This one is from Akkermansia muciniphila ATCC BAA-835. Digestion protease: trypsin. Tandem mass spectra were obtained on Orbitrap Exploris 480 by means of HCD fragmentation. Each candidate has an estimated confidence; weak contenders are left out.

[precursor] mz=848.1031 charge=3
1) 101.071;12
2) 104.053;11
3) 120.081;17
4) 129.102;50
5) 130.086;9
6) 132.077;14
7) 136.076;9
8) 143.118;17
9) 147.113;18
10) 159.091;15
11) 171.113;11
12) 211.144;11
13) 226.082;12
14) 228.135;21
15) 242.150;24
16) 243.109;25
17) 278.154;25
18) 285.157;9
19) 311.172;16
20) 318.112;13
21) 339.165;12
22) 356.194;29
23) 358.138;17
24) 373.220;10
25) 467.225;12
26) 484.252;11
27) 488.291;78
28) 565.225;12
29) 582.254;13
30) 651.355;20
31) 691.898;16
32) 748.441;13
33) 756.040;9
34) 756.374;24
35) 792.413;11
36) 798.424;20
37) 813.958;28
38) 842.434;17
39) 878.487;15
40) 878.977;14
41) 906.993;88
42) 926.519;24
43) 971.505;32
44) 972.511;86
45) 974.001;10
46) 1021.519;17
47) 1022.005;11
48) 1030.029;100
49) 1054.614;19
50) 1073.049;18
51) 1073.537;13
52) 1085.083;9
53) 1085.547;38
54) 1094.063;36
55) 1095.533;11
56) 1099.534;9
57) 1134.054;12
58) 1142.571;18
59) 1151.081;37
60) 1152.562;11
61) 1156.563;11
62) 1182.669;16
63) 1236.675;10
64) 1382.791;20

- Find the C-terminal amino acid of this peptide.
  K, lysine.

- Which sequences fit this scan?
  AGLNQDMGEMLSLQKKFYPLMK - 0.99

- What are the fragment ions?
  {"y_17^2+": 1030.03, "y_15^2+": 906.99, "y_16^2+": 972.51, "y_4": 488.29, "y_1-H2O": 129.10, "y_18-NH3^2+": 1085.55, "y_19^2+": 1151.08, "y_18^2+": 1094.06, "b_4": 356.19, "y_13^2+": 813.96, "y_2": 278.15, "int(NQ)": 243.11, "y_7": 926.52, "b_3": 242.15, "int(LN)": 228.14, "y_5": 651.36, "y_6": 798.42, "y_11": 1382.79, "y_8": 1054.61, "y_19-NH3^2+": 1142.57, "y_1": 147.11, "p-NH3^3+": 842.43, "imm F": 120.08, "y_17-NH3^2+": 1021.52, "int(NQD)": 358.14, "int(GL-CO)": 143.12, "y_9": 1182.67, "y_11^2+": 691.90, "y_14^2+": 878.49, "y_12^2+": 748.44, "b_6-NH3": 582.25, "int(MGE)": 318.11, "b_5-NH3": 467.23, "a_2": 101.07, "b_4-NH3": 339.17, "b_5": 484.25, "int(GL)": 171.11, "int(PL)": 211.14, "imm M": 104.05, "int(GLN)": 285.16, "imm Y": 136.08, "y_1-NH3": 130.09}

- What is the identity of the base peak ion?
  The peak at m/z 1030.029 belongs to y_17^2+, i.e. the last 17 residues (DMGEMLSLQKKFYPLMK), charge 2+.

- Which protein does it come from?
  4-hydroxy-tetrahydrodipicolinate synthase (dapA, B2UMF2), residues 221 to 242.

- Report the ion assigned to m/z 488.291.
  The ion y_4 gives the peak at m/z 488.291; it corresponds to the last 4 residues (PLMK), charge 1+.